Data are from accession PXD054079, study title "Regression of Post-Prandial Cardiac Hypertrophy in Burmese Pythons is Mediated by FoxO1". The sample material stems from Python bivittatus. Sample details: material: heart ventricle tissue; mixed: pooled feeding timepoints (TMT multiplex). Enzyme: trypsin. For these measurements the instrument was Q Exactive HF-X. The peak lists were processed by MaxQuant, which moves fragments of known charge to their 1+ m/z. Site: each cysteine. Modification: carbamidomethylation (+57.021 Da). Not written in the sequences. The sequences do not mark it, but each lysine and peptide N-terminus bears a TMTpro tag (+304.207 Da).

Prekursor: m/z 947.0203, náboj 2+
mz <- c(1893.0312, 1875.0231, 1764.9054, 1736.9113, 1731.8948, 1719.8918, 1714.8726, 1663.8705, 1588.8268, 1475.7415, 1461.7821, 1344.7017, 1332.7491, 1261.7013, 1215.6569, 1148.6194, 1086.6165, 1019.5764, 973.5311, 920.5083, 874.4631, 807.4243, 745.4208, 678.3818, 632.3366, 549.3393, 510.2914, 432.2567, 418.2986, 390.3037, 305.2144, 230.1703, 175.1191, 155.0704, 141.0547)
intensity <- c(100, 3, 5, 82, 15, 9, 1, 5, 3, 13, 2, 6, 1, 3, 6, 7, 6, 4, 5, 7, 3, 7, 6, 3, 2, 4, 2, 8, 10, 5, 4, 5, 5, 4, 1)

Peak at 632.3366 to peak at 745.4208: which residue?
The residue matching the gap of 113.0842 is leucine or isoleucine (L/I), residue mass 113.0841.

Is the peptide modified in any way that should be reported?
No, none.

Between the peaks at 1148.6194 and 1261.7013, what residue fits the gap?
Gap 113.0819: leucine or isoleucine (L/I), residue mass 113.0841.

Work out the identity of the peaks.
175.1191,y1 +R
432.2567,y4 +SGI
632.3366,y6 +AE
745.4208,y7 +L
874.4631,y8 +E
973.5311,y9 +V
1086.6165,y10 +I
1215.6569,y11 +E
1344.7017,y12 +E
1475.7415,y13 +M
418.2986,b1 +L
549.3393,b2 +M
678.3818,b3 +E
807.4243,b4 +E
920.5083,b5 +I
1019.5764,b6 +V
1148.6194,b7 +E
1261.7013,b8 +L
1332.7491,b9 +A
1461.7821,b10 +E
390.3037,a1
1893.0312,p
305.2144,tag ion

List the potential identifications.
LMEEIVELAESGIR [0.99]